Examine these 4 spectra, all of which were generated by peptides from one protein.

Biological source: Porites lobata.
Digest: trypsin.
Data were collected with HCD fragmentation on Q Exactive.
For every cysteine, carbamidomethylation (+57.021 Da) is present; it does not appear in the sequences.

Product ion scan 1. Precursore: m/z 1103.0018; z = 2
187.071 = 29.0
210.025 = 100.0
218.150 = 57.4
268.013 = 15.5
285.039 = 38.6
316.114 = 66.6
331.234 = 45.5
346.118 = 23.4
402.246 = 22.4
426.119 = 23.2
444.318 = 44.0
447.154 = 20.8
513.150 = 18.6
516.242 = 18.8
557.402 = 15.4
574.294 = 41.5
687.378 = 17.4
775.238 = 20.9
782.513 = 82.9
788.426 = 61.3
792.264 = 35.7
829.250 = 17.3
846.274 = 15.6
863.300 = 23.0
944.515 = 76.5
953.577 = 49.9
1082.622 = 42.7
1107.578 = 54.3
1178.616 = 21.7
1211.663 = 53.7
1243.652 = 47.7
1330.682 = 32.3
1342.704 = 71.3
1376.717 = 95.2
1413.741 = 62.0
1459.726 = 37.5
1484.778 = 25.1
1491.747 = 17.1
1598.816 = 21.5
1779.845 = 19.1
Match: DAEMCNAAMEEGNPQLLIAK
Confidence: very high
Peak annotations:
187.071 = 29.0 "b2"
210.025 = 100.0 "?"
218.150 = 57.4 "y2"
268.013 = 15.5 "?"
285.039 = 38.6 "?"
316.114 = 66.6 "b3"
331.234 = 45.5 "y3"
346.118 = 23.4 "int CNA"
402.246 = 22.4 "?"
426.119 = 23.2 "?"
444.318 = 44.0 "y4"
447.154 = 20.8 "b4"
513.150 = 18.6 "?"
516.242 = 18.8 "?"
557.402 = 15.4 "y5"
574.294 = 41.5 "?"
687.378 = 17.4 "?"
775.238 = 20.9 "b7-NH3"
782.513 = 82.9 "y7"
788.426 = 61.3 "?"
792.264 = 35.7 "b7"
829.250 = 17.3 "?"
846.274 = 15.6 "b8-NH3"
863.300 = 23.0 "b8"
944.515 = 76.5 "?"
953.577 = 49.9 "y9"
1082.622 = 42.7 "y10"
1107.578 = 54.3 "?"
1178.616 = 21.7 "?"
1211.663 = 53.7 "y11"
1243.652 = 47.7 "?"
1330.682 = 32.3 "?"
1342.704 = 71.3 "y12"
1376.717 = 95.2 "?"
1413.741 = 62.0 "y13"
1459.726 = 37.5 "?"
1484.778 = 25.1 "y14"
1491.747 = 17.1 "?"
1598.816 = 21.5 "y15"
1779.845 = 19.1 "?"

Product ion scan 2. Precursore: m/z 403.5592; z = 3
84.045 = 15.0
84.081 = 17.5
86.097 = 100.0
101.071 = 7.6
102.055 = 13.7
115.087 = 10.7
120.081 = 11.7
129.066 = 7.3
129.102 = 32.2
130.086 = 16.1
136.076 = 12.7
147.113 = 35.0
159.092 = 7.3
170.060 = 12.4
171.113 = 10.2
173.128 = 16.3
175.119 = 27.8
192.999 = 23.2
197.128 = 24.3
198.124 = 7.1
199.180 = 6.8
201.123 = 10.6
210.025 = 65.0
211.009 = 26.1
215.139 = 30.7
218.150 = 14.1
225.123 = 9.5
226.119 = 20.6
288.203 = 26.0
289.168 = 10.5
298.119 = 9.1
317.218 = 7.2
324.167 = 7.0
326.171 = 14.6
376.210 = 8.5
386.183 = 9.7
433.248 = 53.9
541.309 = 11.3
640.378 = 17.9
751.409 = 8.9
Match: ELTPQVSHVAK
Confidence: very high
Peak annotations:
84.045 = 15.0 "immonium E-H2O"
84.081 = 17.5 "immonium K-NH3"
86.097 = 100.0 "immonium L/I"
101.071 = 7.6 "immonium Q"
102.055 = 13.7 "a1"
115.087 = 10.7 "?"
120.081 = 11.7 "?"
129.066 = 7.3 "?"
129.102 = 32.2 "y1-H2O"
130.086 = 16.1 "y1-NH3"
136.076 = 12.7 "?"
147.113 = 35.0 "y1"
159.092 = 7.3 "?"
170.060 = 12.4 "?"
171.113 = 10.2 "int VA"
173.128 = 16.3 "?"
175.119 = 27.8 "?"
192.999 = 23.2 "?"
197.128 = 24.3 "?"
198.124 = 7.1 "int PQ-CO"
199.180 = 6.8 "?"
201.123 = 10.6 "y2-NH3"
210.025 = 65.0 "?"
211.009 = 26.1 "?"
215.139 = 30.7 "a2"
218.150 = 14.1 "y2"
225.123 = 9.5 "b2-H2O"
226.119 = 20.6 "int PQ"
288.203 = 26.0 "?"
289.168 = 10.5 "y8+++"
298.119 = 9.1 "?"
317.218 = 7.2 "y3"
324.167 = 7.0 "int VSH"
326.171 = 14.6 "b3-H2O"
376.210 = 8.5 "y7-NH3++"
386.183 = 9.7 "?"
433.248 = 53.9 "y8++"
541.309 = 11.3 "y5"
640.378 = 17.9 "y6"
751.409 = 8.9 "y7-NH3"

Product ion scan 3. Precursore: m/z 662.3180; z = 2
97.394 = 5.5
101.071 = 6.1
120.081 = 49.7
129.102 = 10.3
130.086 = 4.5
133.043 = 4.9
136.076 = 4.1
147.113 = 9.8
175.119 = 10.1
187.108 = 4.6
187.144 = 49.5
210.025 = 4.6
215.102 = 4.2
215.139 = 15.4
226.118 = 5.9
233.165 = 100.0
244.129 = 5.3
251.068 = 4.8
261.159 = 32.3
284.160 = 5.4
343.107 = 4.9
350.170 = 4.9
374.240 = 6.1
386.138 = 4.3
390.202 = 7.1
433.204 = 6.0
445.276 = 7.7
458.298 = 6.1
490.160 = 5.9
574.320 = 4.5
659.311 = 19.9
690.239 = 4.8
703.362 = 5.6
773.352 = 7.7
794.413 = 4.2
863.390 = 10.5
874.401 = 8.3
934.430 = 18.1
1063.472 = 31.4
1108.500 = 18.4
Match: FIEACEEAINK
Confidence: very high
Peak annotations:
97.394 = 5.5 "?"
101.071 = 6.1 "?"
120.081 = 49.7 "immonium F"
129.102 = 10.3 "y1-H2O"
130.086 = 4.5 "y1-NH3"
133.043 = 4.9 "immonium C(cam)"
136.076 = 4.1 "?"
147.113 = 9.8 "y1"
175.119 = 10.1 "?"
187.108 = 4.6 "?"
187.144 = 49.5 "?"
210.025 = 4.6 "?"
215.102 = 4.2 "?"
215.139 = 15.4 "?"
226.118 = 5.9 "?"
233.165 = 100.0 "a2"
244.129 = 5.3 "y2-NH3"
251.068 = 4.8 "?"
261.159 = 32.3 "b2"
284.160 = 5.4 "?"
343.107 = 4.9 "?"
350.170 = 4.9 "?"
374.240 = 6.1 "y3"
386.138 = 4.3 "?"
390.202 = 7.1 "b3"
433.204 = 6.0 "?"
445.276 = 7.7 "y4"
458.298 = 6.1 "?"
490.160 = 5.9 "int EACE"
574.320 = 4.5 "y5"
659.311 = 19.9 "?"
690.239 = 4.8 "?"
703.362 = 5.6 "y6"
773.352 = 7.7 "?"
794.413 = 4.2 "?"
863.390 = 10.5 "y7"
874.401 = 8.3 "?"
934.430 = 18.1 "y8"
1063.472 = 31.4 "b9"
1108.500 = 18.4 "?"
Probably co-isolated: TISFTNPNGSER, charge 2, m/z 661.82; its peaks: y1 175.119, b2 215.139, y6 659.311, y7 773.352, y8 874.401, y10 1108.500

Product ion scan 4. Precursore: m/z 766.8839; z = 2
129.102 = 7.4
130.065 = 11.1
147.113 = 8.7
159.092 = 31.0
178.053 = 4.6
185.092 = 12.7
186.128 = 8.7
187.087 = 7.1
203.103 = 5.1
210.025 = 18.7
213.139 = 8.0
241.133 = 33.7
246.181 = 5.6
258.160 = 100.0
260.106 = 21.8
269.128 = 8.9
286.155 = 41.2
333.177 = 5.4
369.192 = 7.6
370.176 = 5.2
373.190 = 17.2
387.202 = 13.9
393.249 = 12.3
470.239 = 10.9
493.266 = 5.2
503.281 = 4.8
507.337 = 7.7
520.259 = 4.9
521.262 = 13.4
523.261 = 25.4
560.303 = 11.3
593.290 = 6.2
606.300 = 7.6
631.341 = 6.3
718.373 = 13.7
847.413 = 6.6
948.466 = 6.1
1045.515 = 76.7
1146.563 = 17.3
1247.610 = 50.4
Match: WVTTPTESAGGLGEK
Confidence: very high
Peak annotations:
129.102 = 7.4 "y1-H2O"
130.065 = 11.1 "?"
147.113 = 8.7 "y1"
159.092 = 31.0 "immonium W"
178.053 = 4.6 "?"
185.092 = 12.7 "int TT-H2O"
186.128 = 8.7 "?"
187.087 = 7.1 "?"
203.103 = 5.1 "int TT"
210.025 = 18.7 "?"
213.139 = 8.0 "?"
241.133 = 33.7 "?"
246.181 = 5.6 "?"
258.160 = 100.0 "a2"
260.106 = 21.8 "?"
269.128 = 8.9 "?"
286.155 = 41.2 "b2"
333.177 = 5.4 "y3"
369.192 = 7.6 "b3-H2O"
370.176 = 5.2 "?"
373.190 = 17.2 "?"
387.202 = 13.9 "b3"
393.249 = 12.3 "?"
470.239 = 10.9 "b4-H2O"
493.266 = 5.2 "?"
503.281 = 4.8 "y5"
507.337 = 7.7 "?"
520.259 = 4.9 "?"
521.262 = 13.4 "?"
523.261 = 25.4 "y11++"
560.303 = 11.3 "y6"
593.290 = 6.2 "?"
606.300 = 7.6 "?"
631.341 = 6.3 "y7"
718.373 = 13.7 "y8"
847.413 = 6.6 "y9"
948.466 = 6.1 "y10"
1045.515 = 76.7 "y11"
1146.563 = 17.3 "y12"
1247.610 = 50.4 "y13"

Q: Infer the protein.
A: Vinculin (PLOB_00004932, A0ABN8QBZ3).

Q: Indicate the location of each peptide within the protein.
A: WVTTPTESAGGLGEK (281-295), ELTPQVSHVAK (562-572), FIEACEEAINK (619-629), DAEMCNAAMEEGNPQLLIAK (630-649).

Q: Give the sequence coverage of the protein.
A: Sequence coverage is 6% (57 of 967 residues).